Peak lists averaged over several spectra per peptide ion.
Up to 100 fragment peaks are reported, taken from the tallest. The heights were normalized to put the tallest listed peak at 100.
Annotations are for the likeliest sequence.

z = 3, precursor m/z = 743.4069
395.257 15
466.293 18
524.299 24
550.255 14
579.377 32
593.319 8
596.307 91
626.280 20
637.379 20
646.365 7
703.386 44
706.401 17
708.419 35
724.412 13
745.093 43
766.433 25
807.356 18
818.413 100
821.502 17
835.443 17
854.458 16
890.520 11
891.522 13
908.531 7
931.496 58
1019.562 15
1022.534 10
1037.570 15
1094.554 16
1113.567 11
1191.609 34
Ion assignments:
- 646.365: y6
- 703.386: y7
- 818.413: y8
- 931.496: y9
- 1094.554: y10
- 1191.609: y11
- 596.307: y11^2
- 1022.534: y19^2
- 395.257: b4
- 466.293: b5
- 579.377: b6
- 708.419: b7
- 821.502: b8
- 908.531: b9
- 1037.570: b10
- 890.520: b9-18
- 1019.562: b10-18
- 524.299: int. PLAIE
- 637.379: int. PLAIEL
Peptide: LAPLAIELSEPYIDGDLTVAK (very high)
Explained intensity: 73%

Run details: Organism(s): Zea mays. These are CID spectra.